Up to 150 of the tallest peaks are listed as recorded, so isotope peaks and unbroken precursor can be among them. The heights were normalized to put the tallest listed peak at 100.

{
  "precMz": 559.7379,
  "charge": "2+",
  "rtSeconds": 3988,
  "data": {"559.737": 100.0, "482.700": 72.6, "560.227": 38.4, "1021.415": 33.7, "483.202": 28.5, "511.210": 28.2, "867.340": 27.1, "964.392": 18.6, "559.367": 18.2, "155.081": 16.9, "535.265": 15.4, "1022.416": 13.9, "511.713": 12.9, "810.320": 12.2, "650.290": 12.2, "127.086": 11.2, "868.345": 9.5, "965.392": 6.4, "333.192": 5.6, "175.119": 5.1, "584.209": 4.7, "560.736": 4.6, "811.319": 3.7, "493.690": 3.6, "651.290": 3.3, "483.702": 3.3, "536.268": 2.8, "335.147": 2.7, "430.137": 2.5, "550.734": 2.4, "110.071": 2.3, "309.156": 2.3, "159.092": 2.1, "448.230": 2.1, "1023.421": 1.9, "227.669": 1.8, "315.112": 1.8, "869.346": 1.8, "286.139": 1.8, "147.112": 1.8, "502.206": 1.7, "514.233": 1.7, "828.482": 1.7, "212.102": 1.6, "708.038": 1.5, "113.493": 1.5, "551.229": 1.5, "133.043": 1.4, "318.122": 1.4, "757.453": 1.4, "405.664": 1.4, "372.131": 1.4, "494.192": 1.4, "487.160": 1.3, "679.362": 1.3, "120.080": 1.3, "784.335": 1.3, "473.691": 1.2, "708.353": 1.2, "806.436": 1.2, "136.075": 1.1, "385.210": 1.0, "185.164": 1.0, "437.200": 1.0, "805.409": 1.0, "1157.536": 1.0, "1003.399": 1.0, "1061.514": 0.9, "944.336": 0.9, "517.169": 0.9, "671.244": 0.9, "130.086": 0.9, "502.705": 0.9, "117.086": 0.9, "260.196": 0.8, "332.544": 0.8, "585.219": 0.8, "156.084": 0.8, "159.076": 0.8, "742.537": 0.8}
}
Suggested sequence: PGPGC[+57.0215]DSLC[+57.0215]R
Confidence: very strong
Runners-up: none close
PTMs: carbamidomethylation on C5 and carbamidomethylation on C9
Elemental formula: C43H71N15O16S2
Calculated monoisotopic mass: 1117.4645 Da
Bond coverage: 9 of 9
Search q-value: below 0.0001
From protein: IgGFc-binding protein (FCGBP, Q9Y6R7)
Organism: Homo sapiens
Order taken from the database: none
Fragment ions: 559.737 [parent^2] | 482.700 [y8^2] | 1021.415 [y9] | 483.202 [y8^2+i] | 511.210 [y9^2] | 867.340 [y7] | 964.392 [y8] | 155.081 [b2] | 535.265 [y4] | 1022.416 [y9+i] | 511.713 [y9^2+i] | 810.320 [y6] | 650.290 [y5] | 127.086 [a2] | 868.345 [y7+i] | 965.392 [y8+i] | 175.119 [y1] | 584.209 [b6] | 811.319 [y6+i] | 651.290 [y5+i] | 483.702 [y8^2+2i] | 536.268 [y4+i] | 335.147 [y2] | 430.137 [internal-PGC[+57.0215]D] | 550.734 [parent-18^2] | 309.156 [b4] | 448.230 [y3] | 1023.421 [y9+2i] | 315.112 [internal-PGC[+57.0215]] | 869.346 [y7+2i] | 502.206 [y9-18^2] | 212.102 [internal-GPG] | 551.229 [parent-17^2] | 133.043 [Imm-C(cam)] | 318.122 [y2-17] | 405.664 [y6^2] | 372.131 [internal-GPGC[+57.0215]] | 784.335 [b8] | 473.691 [y8-18^2] | 1003.399 [y9-18] | 517.169 [internal-PGC[+57.0215]DS] | 671.244 [b7] | 502.705 [y9-18^2+i] | 156.084 [b2+i]

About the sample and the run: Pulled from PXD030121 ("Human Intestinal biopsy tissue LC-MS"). Sample: Homo sapiens. Proteomic analysis of colon biopsy tissue from ulcerative colitis patients, comparing responders and non-responders to infliximab, and severe versus mild disease without infliximab history. The aim is to identify candidate drug targets and predictors of non-response to infliximab. Experimental condition: material: colon biopsy tissue; clinical group: severe ulcerative colitis; treatment: none (no infliximab history). The peptides come from proteins digested with trypsin. Precursors were fragmented using HCD; instrument: Orbitrap Exploris 480.